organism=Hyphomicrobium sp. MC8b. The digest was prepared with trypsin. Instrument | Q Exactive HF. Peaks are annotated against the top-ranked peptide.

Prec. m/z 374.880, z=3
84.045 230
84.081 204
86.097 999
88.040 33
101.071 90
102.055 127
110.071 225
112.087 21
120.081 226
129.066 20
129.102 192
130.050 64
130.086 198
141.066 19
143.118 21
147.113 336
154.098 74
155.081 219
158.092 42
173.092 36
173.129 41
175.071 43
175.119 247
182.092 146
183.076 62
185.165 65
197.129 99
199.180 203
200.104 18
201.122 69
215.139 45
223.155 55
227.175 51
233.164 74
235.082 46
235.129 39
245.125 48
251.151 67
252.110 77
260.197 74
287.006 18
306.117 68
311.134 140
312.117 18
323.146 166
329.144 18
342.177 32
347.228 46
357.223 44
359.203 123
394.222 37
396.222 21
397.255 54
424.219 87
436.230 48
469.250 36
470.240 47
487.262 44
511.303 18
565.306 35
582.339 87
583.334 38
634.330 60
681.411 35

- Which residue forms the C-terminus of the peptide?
  That is lysine (K).

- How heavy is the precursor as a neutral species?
  The expression (m/z − 1.00728) × 3 evaluates to 1121.618 Da.

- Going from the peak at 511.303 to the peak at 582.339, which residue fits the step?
  The difference is 71.036, which corresponds to alanine (A), residue mass 71.037.

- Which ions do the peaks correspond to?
  84.045 [imm E-H2O], 84.081 [imm K-NH3], 86.097 [imm L/I], 101.071 [a1], 102.055 [imm E], 110.071 [imm H], 129.102 [y1-H2O], 130.086 [y1-NH3], 147.113 [y1], 182.092 [b2-H2O], 183.076 [b2-NH3], 200.104 [b2], 311.134 [b3-H2O], 312.117 [b3-NH3], 329.144 [b3], 424.219 [b4-H2O], 436.230 [internal VAQH], 511.303 [y4], 565.306 [y5-NH3], 582.339 [y5], 681.411 [y6]

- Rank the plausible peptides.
  QAELVAQHVK 99%

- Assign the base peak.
  m/z 86.097 represents imm L/I, namely the immonium ion of leucine or isoleucine.

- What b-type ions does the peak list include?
  b2 and b3.

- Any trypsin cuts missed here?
  Zero missed sites.